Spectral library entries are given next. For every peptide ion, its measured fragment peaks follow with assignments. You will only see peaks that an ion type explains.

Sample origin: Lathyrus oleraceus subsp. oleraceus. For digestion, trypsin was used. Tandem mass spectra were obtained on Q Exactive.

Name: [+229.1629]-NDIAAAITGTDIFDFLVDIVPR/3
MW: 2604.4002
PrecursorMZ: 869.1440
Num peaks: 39
120.08 17 imm(F)
159.08 7 int(TG)
175.12 15 y1
197.13 4 int(VP)
201.12 7 int(DI-CO)
215.14 4 int(IT)
229.12 6 int(DI)
230.17 11 tag ion
233.16 4 int(IF-CO)
235.11 3 int(FD-CO)
254.16 3 y2-H2O
255.15 18 y2-NH3
261.16 4 int(IF)
263.10 4 int(FD)
272.17 26 y2
328.19 5 int(LVD)
344.21 5 b1
371.24 14 y3
375.15 7 int(TGTD)
376.19 5 int(DIF)
410.17 4 int(FDF)
459.24 32 b2
475.26 3 int(DFLV)
484.32 36 y4
572.32 18 b3
599.35 12 y5
643.36 45 b4
686.41 5 a5
698.42 10 y6
714.40 83 b5
757.44 4 a6
785.44 100 b6
811.51 4 y7
898.52 28 b7
958.58 20 y8
999.57 9 b8
1073.60 14 y9
1220.67 18 y10
1272.67 5 b11
Estimated probability: 0.99

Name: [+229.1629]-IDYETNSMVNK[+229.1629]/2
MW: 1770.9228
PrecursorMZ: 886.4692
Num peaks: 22
136.08 3 imm(Y)
230.17 100 tag ion
315.26 16 a1
343.25 12 b1
376.28 12 y1
458.28 53 b2
473.29 1 y2-NH3
490.32 16 y2
589.39 9 y3
593.35 7 a3
621.34 10 b3
720.43 2 y4
750.39 17 b4
807.46 4 y5
833.42 3 b5-H2O
851.44 4 b5
877.96 2 p-NH3²⁺
965.47 7 b6
1034.50 6 b7-H2O
1052.51 5 b7
1183.55 4 b8
1771.93 10 p
Estimated probability: 0.99

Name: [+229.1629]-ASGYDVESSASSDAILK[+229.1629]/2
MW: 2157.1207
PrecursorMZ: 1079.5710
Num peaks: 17
230.17 83 tag ion
273.21 10 a1
301.21 19 b1
359.25 4 y1-NH3
376.28 49 y1
388.24 11 b2
423.15 6 int(SGYD)
445.26 15 b3
489.36 39 y2
580.33 14 a4
602.44 9 y3
608.32 6 b4
673.48 37 y4
723.35 100 b5
822.42 22 b6
951.46 22 b7
1125.52 7 b9
Estimated probability: 0.99